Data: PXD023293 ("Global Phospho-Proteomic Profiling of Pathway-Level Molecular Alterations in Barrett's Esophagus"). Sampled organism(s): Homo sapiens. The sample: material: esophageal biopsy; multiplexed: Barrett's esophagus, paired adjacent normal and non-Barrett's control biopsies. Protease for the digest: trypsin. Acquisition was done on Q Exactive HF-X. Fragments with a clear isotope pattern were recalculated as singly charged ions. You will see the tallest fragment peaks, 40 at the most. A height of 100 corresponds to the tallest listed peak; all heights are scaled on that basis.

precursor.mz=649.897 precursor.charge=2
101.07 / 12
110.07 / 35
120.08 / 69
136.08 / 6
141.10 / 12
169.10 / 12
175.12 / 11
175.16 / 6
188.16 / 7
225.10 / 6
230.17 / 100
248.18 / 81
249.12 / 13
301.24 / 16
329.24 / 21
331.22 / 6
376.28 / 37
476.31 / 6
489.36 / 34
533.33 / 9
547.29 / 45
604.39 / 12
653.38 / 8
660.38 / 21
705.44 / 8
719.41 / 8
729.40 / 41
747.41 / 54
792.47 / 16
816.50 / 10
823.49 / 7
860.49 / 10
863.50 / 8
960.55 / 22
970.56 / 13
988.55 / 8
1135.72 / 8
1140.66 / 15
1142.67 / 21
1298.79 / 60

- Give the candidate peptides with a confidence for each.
  (tmt)-VFGINK(tmt)Y
Probability: 0.95
Alternative assignments: none in contention

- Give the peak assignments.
  230.17 is intact tag; 120.08 is F immonium; 1298.79 is prec; 329.24 is b1; 301.24 is a1; 970.56 is y6; 533.33 is b3; 653.38 is y3; 823.49 is y5; 136.08 is Y immonium; 476.31 is b2